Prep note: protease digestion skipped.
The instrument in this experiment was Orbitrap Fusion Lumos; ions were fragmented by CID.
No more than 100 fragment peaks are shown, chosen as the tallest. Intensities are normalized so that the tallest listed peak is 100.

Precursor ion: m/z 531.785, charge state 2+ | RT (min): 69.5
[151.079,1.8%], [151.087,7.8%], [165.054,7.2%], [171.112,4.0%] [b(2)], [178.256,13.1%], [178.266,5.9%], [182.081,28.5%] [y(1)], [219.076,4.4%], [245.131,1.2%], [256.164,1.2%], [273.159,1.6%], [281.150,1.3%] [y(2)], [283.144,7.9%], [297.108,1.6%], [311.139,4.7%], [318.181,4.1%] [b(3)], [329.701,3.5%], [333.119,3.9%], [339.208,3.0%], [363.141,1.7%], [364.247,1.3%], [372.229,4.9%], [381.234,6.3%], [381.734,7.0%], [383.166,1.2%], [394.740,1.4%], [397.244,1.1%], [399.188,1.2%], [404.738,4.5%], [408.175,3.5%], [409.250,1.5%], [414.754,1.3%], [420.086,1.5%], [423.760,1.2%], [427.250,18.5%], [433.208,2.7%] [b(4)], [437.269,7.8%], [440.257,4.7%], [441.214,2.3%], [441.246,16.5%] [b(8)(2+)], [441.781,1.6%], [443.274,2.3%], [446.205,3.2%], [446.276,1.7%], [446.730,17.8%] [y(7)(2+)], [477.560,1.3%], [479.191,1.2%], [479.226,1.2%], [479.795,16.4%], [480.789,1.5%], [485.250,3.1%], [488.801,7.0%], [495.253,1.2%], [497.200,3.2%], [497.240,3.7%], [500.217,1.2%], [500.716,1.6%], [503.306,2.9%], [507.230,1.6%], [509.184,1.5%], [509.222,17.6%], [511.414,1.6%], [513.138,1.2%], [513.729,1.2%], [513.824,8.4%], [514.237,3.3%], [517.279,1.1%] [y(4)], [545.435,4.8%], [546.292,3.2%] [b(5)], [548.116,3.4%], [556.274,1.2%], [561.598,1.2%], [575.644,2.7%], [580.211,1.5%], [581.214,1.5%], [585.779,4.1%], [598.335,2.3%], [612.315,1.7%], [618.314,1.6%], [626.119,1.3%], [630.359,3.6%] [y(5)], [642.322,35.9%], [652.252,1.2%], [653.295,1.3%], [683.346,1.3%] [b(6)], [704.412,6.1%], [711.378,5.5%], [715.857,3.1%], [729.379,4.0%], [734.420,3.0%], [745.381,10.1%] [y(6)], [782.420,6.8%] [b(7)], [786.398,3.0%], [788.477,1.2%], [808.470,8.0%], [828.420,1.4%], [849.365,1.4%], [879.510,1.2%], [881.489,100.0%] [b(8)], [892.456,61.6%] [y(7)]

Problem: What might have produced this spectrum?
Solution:
1) AVFDIHVVY - 99%

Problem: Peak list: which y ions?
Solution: y1, y2, y4, y5, y6 and y7.